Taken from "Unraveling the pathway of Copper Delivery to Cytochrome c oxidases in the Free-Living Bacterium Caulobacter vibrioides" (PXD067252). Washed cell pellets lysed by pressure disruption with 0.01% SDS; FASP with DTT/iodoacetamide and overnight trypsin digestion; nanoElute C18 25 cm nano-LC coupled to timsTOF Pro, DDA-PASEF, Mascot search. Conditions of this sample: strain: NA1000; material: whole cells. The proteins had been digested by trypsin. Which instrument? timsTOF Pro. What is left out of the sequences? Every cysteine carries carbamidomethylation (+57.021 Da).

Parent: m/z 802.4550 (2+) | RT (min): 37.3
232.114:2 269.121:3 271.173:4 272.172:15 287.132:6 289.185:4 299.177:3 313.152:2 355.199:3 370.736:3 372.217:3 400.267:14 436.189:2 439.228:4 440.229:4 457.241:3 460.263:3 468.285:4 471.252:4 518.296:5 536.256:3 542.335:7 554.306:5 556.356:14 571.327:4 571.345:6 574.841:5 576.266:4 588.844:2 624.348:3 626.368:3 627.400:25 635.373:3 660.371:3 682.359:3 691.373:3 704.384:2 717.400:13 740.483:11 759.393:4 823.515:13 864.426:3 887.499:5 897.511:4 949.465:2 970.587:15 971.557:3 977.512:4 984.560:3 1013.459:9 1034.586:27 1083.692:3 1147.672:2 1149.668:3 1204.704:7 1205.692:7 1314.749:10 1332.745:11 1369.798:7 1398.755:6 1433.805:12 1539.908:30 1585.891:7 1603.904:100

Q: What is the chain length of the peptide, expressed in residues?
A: Number of residues: 15.

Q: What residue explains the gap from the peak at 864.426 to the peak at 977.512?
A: Difference 113.086, in line with leucine or isoleucine (L/I) (residue mass 113.084).

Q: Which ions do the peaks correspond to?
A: y2 +PR = 272.172; y3 +K = 400.267; y5 +GV = 556.356; y6 +A = 627.400; y7 +L = 740.483; y7 2+ = 370.736; y8 +M[Oxidation] = 887.499; y9 +F = 1034.586; y10 +I = 1147.672; y11 +G = 1204.704; y13 +TQ = 1433.805; b5 = 457.241; b7 +IF = 717.400; b8 +M[Oxidation] = 864.426; b9 +L = 977.512; b13 = 1332.745; y8-CH4SO = 823.515; y9-CH4SO = 970.587; y13-CH4SO = 1369.798; b5-H2O = 439.228; b10-CH4SO = 984.560; b13-H2O = 1314.749; p = 1603.904

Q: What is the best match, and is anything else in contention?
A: AVTQGIFM[Oxidation]LAGVKPR - secure

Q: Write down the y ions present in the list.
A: y2, y3, y5, y6, y7, y8, y9, y10, y11 and y13.

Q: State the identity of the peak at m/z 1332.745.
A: The peak at m/z 1332.745 comes from b13, that is, the first 13 residues (AVTQGIFMLAGVK), charge 1+.

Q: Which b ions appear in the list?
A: b5, b7, b8, b9 and b13.

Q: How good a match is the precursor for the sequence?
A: From the calculated m/z, 802.4531, an error of +2.4 ppm follows.